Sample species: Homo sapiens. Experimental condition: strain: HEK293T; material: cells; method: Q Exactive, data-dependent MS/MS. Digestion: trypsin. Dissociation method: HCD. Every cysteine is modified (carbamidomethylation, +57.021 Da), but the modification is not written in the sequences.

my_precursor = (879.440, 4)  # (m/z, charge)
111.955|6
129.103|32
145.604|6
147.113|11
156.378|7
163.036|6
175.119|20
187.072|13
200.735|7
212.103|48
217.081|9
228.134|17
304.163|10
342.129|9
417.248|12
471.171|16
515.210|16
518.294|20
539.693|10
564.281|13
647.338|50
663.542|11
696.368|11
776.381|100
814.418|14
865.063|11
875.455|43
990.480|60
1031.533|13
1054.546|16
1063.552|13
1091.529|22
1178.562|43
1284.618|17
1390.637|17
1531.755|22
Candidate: EGLNSVIKPTQYKPVPDEEPNSTDVEETLER isolated at M+1, moderate / EGLNSVIKPTQYKPVPDEEPN(deam)STDVEETLER, very low
Protein match: Tropomodulin-1 (TMOD1, P28289) | Observed mass: 3513.731 Da (M+1 peak)
Identified fragments, assuming the first:
  175.119 y(1)
  187.072 b(2)
  212.103 int PN
  217.081 int TD
  228.134 int LN
  304.163 y(2)
  342.129 int PDE
  417.248 y(3)
  471.171 int PDEE
  515.210 int PNSTD
  518.294 y(4)
  647.338 y(5)
  696.368 b(7)-NH3
  776.381 y(6)
  875.455 y(7)
  990.480 y(8)
  1054.546 b(19)-NH3 2+
  1091.529 y(9)
  1178.562 y(10)